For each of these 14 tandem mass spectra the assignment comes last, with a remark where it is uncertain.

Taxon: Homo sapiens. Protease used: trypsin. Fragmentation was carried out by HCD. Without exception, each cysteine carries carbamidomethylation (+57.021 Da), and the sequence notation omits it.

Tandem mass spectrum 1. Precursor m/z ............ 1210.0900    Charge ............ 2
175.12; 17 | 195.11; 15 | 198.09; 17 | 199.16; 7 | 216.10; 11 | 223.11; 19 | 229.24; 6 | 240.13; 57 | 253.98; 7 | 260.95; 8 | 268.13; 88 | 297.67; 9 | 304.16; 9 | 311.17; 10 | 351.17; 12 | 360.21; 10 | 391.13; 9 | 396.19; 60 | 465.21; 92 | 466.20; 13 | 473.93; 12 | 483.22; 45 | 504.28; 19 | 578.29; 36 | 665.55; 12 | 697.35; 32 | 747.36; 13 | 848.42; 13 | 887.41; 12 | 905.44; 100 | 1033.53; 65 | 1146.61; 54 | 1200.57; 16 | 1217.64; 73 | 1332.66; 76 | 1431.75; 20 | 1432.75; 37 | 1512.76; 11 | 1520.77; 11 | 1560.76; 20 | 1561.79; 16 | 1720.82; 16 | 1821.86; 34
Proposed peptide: [+42.0106]-QVQSLTCEVDALKGTNESLER (almost certain)
Peak identities: 905.44 is y8; 1332.66 is y12; 1217.64 is y11; 1033.53 is y9; 1146.61 is y10; 1821.86 is y16; 1560.76 is y14; 1431.75 is y13; 504.28 is y4; 175.12 is y1; 198.09 is int(QS-H2O); 1720.82 is y15; 747.36 is y6; 848.42 is y7; 887.41 is y8-H2O; 216.10 is int(QS); 391.13 is int(TCE); 304.16 is y2

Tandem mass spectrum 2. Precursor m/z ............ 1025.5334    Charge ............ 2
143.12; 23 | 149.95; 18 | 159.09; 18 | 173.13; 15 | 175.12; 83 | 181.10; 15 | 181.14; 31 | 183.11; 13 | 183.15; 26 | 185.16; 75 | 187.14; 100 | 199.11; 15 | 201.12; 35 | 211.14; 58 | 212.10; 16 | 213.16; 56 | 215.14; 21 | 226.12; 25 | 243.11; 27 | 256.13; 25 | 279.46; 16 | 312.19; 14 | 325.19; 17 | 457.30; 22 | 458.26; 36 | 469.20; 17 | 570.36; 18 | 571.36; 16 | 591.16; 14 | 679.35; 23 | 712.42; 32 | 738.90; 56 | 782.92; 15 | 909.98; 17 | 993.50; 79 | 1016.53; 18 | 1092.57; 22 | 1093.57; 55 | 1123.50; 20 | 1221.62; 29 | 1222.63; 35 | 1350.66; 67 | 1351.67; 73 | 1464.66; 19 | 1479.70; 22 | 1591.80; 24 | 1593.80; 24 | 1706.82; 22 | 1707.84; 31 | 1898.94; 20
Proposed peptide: TIKDLQEEVSNLYNNIR with an M+1 precursor (highly likely)
Peak identities: 187.14 is a2; 175.12 is y1; 993.50 is y8; 1351.67 is y11 13C; 1350.66 is y11; 1093.57 is y9 13C; 458.26 is b4; 1222.63 is y10 13C; 1221.62 is y10; 1591.80 is y13; 679.35 is y5; 1092.57 is y9; 1706.82 is y14; 215.14 is b2

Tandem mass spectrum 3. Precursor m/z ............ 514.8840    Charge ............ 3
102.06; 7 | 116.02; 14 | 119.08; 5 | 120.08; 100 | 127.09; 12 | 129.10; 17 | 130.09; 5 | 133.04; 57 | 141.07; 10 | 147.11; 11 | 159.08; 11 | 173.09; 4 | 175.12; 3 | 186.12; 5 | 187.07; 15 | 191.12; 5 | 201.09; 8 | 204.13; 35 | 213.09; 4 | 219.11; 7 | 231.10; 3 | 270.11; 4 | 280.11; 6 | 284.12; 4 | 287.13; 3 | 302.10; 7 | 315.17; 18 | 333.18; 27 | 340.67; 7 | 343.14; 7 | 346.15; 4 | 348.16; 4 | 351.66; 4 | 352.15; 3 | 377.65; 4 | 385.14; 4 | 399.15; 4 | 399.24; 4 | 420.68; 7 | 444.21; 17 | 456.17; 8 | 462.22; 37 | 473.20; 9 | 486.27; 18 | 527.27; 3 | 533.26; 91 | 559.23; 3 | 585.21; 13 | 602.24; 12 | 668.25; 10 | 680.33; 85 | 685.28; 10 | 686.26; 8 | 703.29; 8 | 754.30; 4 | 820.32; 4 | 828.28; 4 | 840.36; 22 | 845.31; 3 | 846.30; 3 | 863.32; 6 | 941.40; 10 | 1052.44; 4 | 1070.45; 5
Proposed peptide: [+43.0058]-ADDKETCFAEEGK (highly likely)
Peak identities: 120.08 is imm. F; 533.26 is y5; 680.33 is y6; 133.04 is imm. C(cam); 462.22 is y4; 204.13 is y2; 333.18 is y3; 840.36 is y7; 315.17 is y3-H2O; 444.21 is y4-H2O; 129.10 is y1-H2O; 187.07 is int(EG); 585.21 is b5-NH3; 602.24 is b5; 159.08 is int(EG-CO); 147.11 is y1; 685.28 is b6-H2O; 941.40 is y8; 473.20 is b4; 201.09 is int(AE); 703.29 is b6; 456.17 is b4-NH3; 686.26 is b6-NH3; 420.68 is y7^2; 340.67 is y6^2; 102.06 is imm. E; 219.11 is int(FA); 343.14 is b6-H2O^2; 863.32 is b7; 186.12 is y2-H2O; 130.09 is y1-NH3; 191.12 is int(FA-CO); 1070.45 is y9; 348.16 is int(FAE); 1052.44 is y9-H2O; 213.09 is int(ET-H2O); 173.09 is int(AE-CO); 846.30 is b7-NH3; 352.15 is b6^2; 845.31 is b7-H2O; 231.10 is int(ET)

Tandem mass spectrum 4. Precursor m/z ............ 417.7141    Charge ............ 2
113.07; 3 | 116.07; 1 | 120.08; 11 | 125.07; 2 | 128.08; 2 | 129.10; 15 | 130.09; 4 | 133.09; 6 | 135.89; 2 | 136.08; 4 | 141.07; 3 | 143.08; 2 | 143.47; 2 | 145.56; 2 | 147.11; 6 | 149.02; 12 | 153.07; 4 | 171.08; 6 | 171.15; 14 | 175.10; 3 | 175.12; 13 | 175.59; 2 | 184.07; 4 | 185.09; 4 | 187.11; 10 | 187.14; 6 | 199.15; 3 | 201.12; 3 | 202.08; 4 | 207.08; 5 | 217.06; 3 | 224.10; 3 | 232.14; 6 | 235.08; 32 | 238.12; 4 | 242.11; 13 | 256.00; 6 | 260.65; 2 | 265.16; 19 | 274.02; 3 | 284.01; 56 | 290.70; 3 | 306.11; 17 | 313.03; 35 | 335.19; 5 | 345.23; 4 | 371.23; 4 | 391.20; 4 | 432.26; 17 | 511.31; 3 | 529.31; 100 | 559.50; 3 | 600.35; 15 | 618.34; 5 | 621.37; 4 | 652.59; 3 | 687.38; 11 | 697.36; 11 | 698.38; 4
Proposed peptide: M[+15.9949]SAPSLGR (almost certain)
Peak identities: 529.31 is y5; 235.08 is b2; 265.16 is y5^2; 432.26 is y4; 306.11 is b3; 600.35 is y6; 175.12 is y1; 242.11 is b3-CH4SO; 687.38 is y7; 171.08 is b2-CH4SO; 232.14 is y2; 207.08 is a2; 335.19 is y7-H2O^2; 185.09 is int(PS); 345.23 is y3; 201.12 is int(SL); 217.06 is b2-H2O; 511.31 is y5-H2O

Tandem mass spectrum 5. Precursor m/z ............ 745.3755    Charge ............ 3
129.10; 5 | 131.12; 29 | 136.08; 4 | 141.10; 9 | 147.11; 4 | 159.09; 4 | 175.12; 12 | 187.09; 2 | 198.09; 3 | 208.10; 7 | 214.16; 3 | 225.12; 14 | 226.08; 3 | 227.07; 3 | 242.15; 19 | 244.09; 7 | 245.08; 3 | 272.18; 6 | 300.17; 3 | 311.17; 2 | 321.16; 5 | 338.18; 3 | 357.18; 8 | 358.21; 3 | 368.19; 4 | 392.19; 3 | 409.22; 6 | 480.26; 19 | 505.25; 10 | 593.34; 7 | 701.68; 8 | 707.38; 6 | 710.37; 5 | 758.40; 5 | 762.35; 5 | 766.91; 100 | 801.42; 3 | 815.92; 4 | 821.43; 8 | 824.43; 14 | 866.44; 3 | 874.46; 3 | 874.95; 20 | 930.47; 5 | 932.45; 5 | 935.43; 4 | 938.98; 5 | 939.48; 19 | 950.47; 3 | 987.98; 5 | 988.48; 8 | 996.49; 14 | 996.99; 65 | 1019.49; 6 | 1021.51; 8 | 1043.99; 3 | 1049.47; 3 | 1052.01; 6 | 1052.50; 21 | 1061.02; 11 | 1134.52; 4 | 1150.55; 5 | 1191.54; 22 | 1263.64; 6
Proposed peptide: LQDETN[+0.9840]LRLEAENNLAAYR (almost certain)
Peak identities: 766.91 is y13^2; 996.99 is y17^2; 1052.50 is y18-NH3^2; 874.95 is y15^2; 242.15 is b2; 480.26 is y4; 939.48 is y16^2; 225.12 is b2-NH3; 824.43 is y14^2; 175.12 is y1; 1061.02 is y18^2; 1021.51 is y9; 988.48 is y17-NH3^2; 357.18 is b3; 821.43 is y7; 593.34 is y5; 244.09 is int(QD); 1052.01 is y18-H2O^2; 409.22 is y3; 707.38 is y6; 1263.64 is y11; 710.37 is y12^2; 987.98 is y17-H2O^2; 930.47 is y16-H2O^2; 321.16 is y2-NH3; 1150.55 is y10; 932.45 is y8-H2O; 758.40 is y13-NH3^2; 136.08 is imm. Y; 815.92 is y14-NH3^2; 950.47 is y8; 866.44 is y15-NH3^2; 338.18 is y2; 227.07 is int(DE-H2O); 392.19 is y3-NH3; 245.08 is int(DE); 214.16 is a2

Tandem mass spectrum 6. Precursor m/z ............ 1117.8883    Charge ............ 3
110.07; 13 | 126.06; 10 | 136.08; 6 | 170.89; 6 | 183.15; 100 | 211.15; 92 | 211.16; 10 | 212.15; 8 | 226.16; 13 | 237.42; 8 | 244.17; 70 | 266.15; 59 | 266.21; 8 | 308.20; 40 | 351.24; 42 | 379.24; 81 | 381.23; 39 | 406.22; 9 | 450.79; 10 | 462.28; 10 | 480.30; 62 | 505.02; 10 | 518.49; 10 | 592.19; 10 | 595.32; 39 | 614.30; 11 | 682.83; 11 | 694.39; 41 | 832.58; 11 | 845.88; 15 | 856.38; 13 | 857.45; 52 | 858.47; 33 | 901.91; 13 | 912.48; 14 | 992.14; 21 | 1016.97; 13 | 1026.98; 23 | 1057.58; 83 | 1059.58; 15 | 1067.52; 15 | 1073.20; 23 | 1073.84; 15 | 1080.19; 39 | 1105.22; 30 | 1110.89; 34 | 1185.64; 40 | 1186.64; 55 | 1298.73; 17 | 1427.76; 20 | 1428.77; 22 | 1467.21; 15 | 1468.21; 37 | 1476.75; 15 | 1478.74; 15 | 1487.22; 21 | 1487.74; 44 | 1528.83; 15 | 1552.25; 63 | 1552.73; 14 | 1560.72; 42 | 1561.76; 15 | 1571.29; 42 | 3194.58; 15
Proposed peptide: [+42.0106]-LPPAPGPGESSHSICPAQVELQSLYVDVHPK (highly likely)
Peak identities: 1057.58 is y9; 244.17 is y2; 480.30 is y4; 266.15 is int(PPA); 1186.64 is y10 13C; 857.45 is y7; 694.39 is y6; 1185.64 is y10; 595.32 is y5; 381.23 is y3; 1428.77 is y12 13C; 1427.76 is y12; 1298.73 is y11; 110.07 is imm. H; 226.16 is y2-H2O; 136.08 is imm. Y

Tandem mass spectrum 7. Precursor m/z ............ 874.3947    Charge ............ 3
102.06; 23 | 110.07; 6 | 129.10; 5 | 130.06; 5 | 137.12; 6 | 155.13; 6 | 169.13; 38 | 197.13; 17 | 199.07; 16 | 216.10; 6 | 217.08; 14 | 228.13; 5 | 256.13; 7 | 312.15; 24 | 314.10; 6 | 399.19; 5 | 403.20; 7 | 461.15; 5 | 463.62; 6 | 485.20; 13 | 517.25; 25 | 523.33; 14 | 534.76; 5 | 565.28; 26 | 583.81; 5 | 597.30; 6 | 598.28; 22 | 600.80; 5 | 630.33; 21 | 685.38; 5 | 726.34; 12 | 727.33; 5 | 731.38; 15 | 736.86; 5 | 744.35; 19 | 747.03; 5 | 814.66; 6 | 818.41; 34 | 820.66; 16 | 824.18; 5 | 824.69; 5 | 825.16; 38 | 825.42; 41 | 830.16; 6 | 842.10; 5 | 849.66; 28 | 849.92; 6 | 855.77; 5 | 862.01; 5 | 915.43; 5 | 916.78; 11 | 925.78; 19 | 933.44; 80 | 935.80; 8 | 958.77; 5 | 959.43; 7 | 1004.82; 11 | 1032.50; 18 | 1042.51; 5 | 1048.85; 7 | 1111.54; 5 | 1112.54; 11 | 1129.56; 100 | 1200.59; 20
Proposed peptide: QSATNLESEEDSEAPVDSTLNNNR with an M+1 precursor (highly likely)
Peak identities: 1129.56 is y10; 933.44 is y8; 169.13 is int(PV-CO); 818.41 is y7; 565.28 is y10^2; 517.25 is y4; 312.15 is int(PVD); 102.06 is imm. E; 598.28 is b6-NH3; 630.33 is y5; 1200.59 is y11; 744.35 is b7; 1032.50 is y9; 197.13 is int(PV); 199.07 is b2-NH3; 731.38 is y6; 217.08 is int(ES); 485.20 is b5-NH3; 726.34 is b7-H2O; 1112.54 is y10-H2O 13C; 403.20 is y3; 216.10 is b2; 597.30 is b6-H2O; 399.19 is int(PVDS); 727.33 is b7-NH3; 915.43 is y8-H2O; 1111.54 is y10-H2O; 600.80 is y11^2; 461.15 is int(SEED); 228.13 is int(NL)

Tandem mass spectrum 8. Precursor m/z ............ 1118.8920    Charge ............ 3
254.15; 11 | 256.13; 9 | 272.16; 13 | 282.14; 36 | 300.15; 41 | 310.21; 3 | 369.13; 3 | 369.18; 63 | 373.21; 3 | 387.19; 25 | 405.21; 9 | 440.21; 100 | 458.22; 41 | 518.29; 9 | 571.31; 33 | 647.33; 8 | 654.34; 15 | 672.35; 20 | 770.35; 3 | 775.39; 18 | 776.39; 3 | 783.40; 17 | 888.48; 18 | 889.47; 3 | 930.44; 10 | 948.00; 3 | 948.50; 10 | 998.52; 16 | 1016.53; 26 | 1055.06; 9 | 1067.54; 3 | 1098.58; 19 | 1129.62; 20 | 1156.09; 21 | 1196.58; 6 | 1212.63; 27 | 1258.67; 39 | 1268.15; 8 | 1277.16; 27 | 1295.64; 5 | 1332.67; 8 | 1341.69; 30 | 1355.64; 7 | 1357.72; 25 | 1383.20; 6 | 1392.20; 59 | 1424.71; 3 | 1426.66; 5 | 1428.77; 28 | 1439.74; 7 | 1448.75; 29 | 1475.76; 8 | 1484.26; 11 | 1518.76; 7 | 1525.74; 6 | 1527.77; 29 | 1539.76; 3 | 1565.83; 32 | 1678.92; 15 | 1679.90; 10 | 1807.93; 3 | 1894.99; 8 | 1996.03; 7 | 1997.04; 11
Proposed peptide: [+43.0058]-ASVSALTEELDSITSELHAVEIQIQELTER (almost certain)
Peak identities: 1392.20 is y24^2; 300.15 is int(AVE); 1258.67 is y10; 282.14 is int(AVE-H2O); 1565.83 is y13; 1341.69 is y23^2; 1448.75 is y25^2; 1527.77 is y27^2; 1428.77 is y12; 1212.63 is y21^2; 1277.16 is y22^2; 1016.53 is y8; 1357.72 is y11; 1156.09 is y20^2; 1129.62 is y9; 1098.58 is y19^2; 775.39 is y6; 888.48 is y7; 998.52 is y17^2; 1678.92 is y14; 272.16 is int(SAL); 1997.04 is y17 13C; 254.15 is int(SAL-H2O); 1484.26 is y26^2; 518.29 is y4; 1055.06 is y18^2; 405.21 is y3; 1475.76 is b27^2; 647.33 is y5; 1332.67 is y23-H2O^2; 1268.15 is y22-H2O^2; 1894.99 is y16; 1996.03 is y17; 1439.74 is y25-H2O^2; 1518.76 is y27-H2O^2; 1383.20 is y24-H2O^2; 373.21 is int(SALT); 948.00 is y16^2; 1807.93 is y15

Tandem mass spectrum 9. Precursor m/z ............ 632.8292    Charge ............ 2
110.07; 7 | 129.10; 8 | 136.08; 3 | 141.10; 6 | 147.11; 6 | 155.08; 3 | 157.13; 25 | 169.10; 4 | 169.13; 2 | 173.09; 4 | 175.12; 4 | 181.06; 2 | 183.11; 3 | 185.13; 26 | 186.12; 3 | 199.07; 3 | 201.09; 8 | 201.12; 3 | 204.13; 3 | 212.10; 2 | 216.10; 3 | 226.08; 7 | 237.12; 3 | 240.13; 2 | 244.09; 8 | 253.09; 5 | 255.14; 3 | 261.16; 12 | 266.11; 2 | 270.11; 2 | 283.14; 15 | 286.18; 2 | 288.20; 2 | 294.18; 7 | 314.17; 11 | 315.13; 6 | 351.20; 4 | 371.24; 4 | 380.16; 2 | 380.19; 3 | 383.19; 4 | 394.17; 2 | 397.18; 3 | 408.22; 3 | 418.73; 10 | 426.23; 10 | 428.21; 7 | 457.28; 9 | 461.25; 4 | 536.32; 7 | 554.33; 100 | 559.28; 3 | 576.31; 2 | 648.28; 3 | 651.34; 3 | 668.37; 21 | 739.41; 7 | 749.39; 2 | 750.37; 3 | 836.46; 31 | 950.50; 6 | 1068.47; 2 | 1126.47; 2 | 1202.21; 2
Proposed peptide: IAENPANPPVGGK with an M+1 precursor (about even) or IAEN[+0.9840]PANPPVGGK (about even)
The extra dalton could be deamidation or an isotope peak.
Peak identities for the first candidate: 554.33 is y6; 836.46 is y9; 185.13 is b2; 157.13 is a2; 668.37 is y7; 283.14 is int(NPA); 261.16 is y3; 314.17 is b3; 418.73 is y9^2; 457.28 is y5; 129.10 is y1-H2O; 244.09 is int(EN); 201.09 is int(AE); 739.41 is y8; 294.18 is int(PPV); 428.21 is b4; 226.08 is int(EN-H2O); 315.13 is int(AEN); 147.11 is y1; 950.50 is y10; 141.10 is int(PA-CO); 169.10 is int(PA); 351.20 is int(PPVG); 173.09 is int(AE-CO); 397.18 is int(NPAN); 380.19 is int(PANP); 651.34 is y7-NH3; 204.13 is y2; 216.10 is int(EN-CO); 408.22 is int(NPPV); 186.12 is y2-H2O; 212.10 is int(NP); 576.31 is int(PANPPV); 286.18 is a3

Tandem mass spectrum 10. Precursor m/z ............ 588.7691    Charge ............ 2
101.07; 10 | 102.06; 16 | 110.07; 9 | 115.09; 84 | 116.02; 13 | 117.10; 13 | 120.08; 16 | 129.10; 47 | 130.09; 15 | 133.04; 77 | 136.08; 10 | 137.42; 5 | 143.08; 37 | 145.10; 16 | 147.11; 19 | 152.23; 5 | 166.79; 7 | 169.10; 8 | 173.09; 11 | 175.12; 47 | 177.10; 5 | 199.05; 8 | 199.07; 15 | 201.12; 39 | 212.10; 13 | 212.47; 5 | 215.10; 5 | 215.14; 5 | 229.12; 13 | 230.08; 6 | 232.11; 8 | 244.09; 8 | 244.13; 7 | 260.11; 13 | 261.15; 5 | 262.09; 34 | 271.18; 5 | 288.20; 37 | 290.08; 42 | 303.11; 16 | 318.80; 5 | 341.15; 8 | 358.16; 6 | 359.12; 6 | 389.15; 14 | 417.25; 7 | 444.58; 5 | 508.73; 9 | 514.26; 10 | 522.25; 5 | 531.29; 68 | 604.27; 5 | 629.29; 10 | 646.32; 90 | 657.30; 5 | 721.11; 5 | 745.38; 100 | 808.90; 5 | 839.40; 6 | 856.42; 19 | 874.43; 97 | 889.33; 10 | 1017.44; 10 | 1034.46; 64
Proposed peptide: [+43.0058]-VCEVDNELR (almost certain)
Peak identities: 745.38 is y6; 874.43 is y7; 646.32 is y5; 115.09 is a1; 133.04 is imm. C(cam); 531.29 is y4; 1034.46 is y8; 175.12 is y1; 290.08 is int(CE); 201.12 is int(EV-CO); 143.08 is b1; 288.20 is y2; 262.09 is int(CE-CO); 856.42 is y7-H2O; 102.06 is imm. E; 303.11 is b2; 389.15 is int(CEV); 229.12 is int(EV); 514.26 is y4-NH3; 1017.44 is y8-NH3; 889.33 is b7; 629.29 is y5-NH3; 508.73 is y8-H2O^2; 244.09 is int(NE); 417.25 is y3; 230.08 is int(DN); 359.12 is int(DNE); 271.18 is y2-NH3; 215.10 is int(VD)

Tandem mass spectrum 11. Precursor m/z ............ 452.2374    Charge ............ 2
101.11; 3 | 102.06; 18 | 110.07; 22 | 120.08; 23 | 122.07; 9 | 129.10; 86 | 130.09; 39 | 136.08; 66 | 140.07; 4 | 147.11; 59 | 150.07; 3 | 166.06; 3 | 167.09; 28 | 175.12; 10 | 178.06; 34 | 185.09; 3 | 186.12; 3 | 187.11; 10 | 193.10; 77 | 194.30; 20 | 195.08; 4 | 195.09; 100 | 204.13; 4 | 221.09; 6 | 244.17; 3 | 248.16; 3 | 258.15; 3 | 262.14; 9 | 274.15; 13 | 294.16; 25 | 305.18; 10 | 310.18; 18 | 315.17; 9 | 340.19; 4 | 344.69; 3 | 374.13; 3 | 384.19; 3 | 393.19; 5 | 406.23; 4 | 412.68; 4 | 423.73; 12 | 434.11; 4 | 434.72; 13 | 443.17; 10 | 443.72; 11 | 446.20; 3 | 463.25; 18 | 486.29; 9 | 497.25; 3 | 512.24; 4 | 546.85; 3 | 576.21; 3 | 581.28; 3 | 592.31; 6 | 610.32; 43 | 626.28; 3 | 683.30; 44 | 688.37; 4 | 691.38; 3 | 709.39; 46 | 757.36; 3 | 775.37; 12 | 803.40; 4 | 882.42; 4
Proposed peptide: [+43.0058]-IHFGTTGK (almost certain)
Peak identities: 129.10 is a1; 147.11 is y1; 610.32 is y6; 130.09 is y1-NH3; 294.16 is b2; 120.08 is imm. F; 110.07 is imm. H; 463.25 is y5; 443.72 is prec-NH3^2; 187.11 is y2-NH3; 305.18 is y3; 592.31 is y6-H2O; 204.13 is y2; 406.23 is y4; 186.12 is y2-H2O; 757.36 is b7; 581.28 is b5-H2O; 101.11 is imm. K

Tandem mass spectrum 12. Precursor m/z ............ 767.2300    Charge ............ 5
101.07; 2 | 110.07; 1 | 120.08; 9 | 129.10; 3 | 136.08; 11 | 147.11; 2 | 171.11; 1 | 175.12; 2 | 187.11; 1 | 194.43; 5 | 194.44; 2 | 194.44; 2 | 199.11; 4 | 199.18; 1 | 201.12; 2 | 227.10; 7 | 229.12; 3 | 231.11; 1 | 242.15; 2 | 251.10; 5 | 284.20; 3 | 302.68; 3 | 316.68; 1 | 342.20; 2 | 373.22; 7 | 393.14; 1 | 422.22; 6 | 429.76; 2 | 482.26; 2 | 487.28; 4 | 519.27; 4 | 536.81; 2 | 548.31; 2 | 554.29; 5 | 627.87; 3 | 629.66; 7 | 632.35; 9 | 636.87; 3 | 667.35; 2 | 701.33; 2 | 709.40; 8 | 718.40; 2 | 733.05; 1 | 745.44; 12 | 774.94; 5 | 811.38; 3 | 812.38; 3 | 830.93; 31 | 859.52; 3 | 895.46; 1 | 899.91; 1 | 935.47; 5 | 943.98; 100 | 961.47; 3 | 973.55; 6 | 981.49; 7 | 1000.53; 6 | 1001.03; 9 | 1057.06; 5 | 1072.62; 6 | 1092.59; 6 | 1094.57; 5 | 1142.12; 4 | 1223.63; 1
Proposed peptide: VHANPLLIDVVTYLVALIPEPSAQQLREIFNMAR with an M+1 precursor (highly likely)
Peak identities: 943.98 is y16^2; 830.93 is y14^2; 745.44 is b7; 136.08 is imm. Y; 120.08 is imm. F; 1001.03 is y17^2 13C; 632.35 is b6; 709.40 is b13-H2O^2; 629.66 is y16^3; 227.10 is int(PE); 373.22 is b7^2; 1000.53 is y17^2; 1092.59 is y19^2; 1072.62 is b10; 422.22 is b4; 973.55 is b9; 1057.06 is y18^2; 774.94 is b14^2; 554.29 is y14^3; 935.47 is y16-NH3^2; 487.28 is b9^2; 519.27 is b5; 199.11 is int(PE-CO); 1142.12 is y20^2; 636.87 is b12^2; 229.12 is int(ID); 284.20 is int(LVA); 627.87 is b12-H2O^2; 201.12 is int(VT); 101.07 is imm. Q; 429.76 is b8^2; 175.12 is y1; 536.81 is b10^2; 342.20 is int(LID); 718.40 is b13^2; 242.15 is int(QL); 667.35 is y17^3; 895.46 is y15^2; 316.68 is b6^2; 171.11 is int(VA); 110.07 is imm. H

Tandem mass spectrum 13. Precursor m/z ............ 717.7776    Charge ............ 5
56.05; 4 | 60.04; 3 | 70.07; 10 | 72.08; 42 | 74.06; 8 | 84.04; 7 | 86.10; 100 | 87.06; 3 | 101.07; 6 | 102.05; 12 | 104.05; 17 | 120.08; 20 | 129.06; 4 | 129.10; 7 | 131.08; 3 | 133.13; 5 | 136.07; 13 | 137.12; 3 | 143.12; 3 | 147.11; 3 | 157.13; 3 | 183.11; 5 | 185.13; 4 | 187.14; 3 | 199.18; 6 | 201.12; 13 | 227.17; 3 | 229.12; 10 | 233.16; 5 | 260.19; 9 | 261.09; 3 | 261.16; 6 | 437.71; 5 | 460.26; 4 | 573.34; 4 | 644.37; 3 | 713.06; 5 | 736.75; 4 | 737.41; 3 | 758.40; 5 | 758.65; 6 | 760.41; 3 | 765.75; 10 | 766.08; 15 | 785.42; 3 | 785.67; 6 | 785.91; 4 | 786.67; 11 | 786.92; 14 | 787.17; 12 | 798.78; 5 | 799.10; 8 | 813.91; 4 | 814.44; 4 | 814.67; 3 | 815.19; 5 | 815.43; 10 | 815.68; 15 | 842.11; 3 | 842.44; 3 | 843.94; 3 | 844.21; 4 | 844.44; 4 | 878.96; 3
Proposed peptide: LFAQLAGDDMEVSATELM[+15.9949]NILNKVVTRHPDLK (about even) or LFAQLAGDDM[+15.9949]EVSATELMNILNKVVTRHPDLK (less likely)
The fragments leave the site open.
Peak identities for the first candidate: 86.10 is imm. L/I; 72.08 is imm. V; 120.08 is imm. F; 104.05 is imm. M; 766.08 is y20^3 13C; 201.12 is int(VT); 102.05 is imm. E; 70.07 is imm. P; 229.12 is int(EV); 765.75 is y20^3; 260.19 is y2; 74.06 is y1^2; 84.04 is imm. E-H2O; 129.10 is y1-H2O; 199.18 is int(IL-CO); 261.16 is b2; 101.07 is imm. Q; 183.11 is int(VT-H2O); 233.16 is a2; 713.06 is y18^3; 798.78 is y21^3; 736.75 is y19^3; 573.34 is b5; 129.06 is int(AG); 185.13 is int(LA); 460.26 is b4; 227.17 is int(IL); 261.09 is int(ME); 157.13 is int(LA-CO); 147.11 is y1; 644.37 is b6; 60.04 is imm. S; 87.06 is imm. N

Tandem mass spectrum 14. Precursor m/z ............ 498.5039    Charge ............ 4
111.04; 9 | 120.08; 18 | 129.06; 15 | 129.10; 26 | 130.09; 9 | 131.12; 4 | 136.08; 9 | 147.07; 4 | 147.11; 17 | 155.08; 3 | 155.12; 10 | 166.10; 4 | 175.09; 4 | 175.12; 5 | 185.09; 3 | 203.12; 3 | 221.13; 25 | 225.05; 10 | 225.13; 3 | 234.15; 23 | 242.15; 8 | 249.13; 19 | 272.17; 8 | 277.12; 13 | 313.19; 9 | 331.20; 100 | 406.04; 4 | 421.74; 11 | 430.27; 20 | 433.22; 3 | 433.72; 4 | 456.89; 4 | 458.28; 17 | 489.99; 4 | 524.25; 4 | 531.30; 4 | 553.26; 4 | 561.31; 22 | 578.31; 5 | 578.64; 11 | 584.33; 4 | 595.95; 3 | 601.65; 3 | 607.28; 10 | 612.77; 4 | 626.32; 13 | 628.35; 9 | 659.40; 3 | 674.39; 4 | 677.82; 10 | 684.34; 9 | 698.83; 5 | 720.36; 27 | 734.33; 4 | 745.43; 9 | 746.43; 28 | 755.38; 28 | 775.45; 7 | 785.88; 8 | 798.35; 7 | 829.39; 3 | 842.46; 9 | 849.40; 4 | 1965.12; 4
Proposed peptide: NGSDDQDKKVETLMVPSK (almost certain)
Peak identities: 331.20 is y3; 129.10 is y1-H2O; 234.15 is y2; 561.31 is y5; 430.27 is y4; 147.11 is y1; 626.32 is y17^3; 130.09 is y1-NH3; 313.19 is y3-H2O; 775.45 is y7; 578.31 is y15^3; 166.10 is y3^2